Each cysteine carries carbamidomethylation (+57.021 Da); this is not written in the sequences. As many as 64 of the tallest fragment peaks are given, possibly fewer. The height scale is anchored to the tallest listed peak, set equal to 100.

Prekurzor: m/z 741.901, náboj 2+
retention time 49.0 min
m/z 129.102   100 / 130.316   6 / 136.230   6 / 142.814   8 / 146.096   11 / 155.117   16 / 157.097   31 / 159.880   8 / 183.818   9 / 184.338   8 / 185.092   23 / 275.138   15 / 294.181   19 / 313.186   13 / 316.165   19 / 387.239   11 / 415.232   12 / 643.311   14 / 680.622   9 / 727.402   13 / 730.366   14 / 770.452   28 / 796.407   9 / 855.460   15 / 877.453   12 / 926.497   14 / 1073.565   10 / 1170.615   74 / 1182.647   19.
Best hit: [Delta:H(2)C(2)]-SAKPFAVLFSDFK (fairly high, 85%)
PTMs: an acetaldehyde adduct on the N-terminus; Monoisotopic mass: 1481.7919 Da; Backbone bonds with an ion: 7 of 12; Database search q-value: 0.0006; Protein: Carbamoyltransferase (Fjoh_3910, A5FCZ2); Location: 249-261; Taxon: Flavobacterium johnsoniae; Order not fixed by the main ion series: S1-A2, V7-L8, F9-D11, F12-K13
Peak annotations: 129.102 is y1-H2O; 157.097 is a2; 185.092 is b2; 294.181 is y2; 313.186 is b3; 316.165 is PFA internal; 415.232 is PFAV internal; 643.311 is y5; 855.460 is y7; 926.497 is y8; 1073.565 is y9; 1170.615 is y10

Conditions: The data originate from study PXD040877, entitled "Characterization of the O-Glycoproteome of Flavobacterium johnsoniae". Material from Flavobacterium johnsoniae UW101 was analysed. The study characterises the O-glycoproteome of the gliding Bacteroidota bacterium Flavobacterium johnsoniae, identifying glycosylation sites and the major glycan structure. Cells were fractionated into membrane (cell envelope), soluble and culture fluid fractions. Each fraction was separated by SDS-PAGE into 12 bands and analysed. Sample conditions: strain: UW101; extract: SDS-PAGE gel bands, trypsin digest. Digest: trypsin. The measurements were made on Orbitrap Fusion Lumos.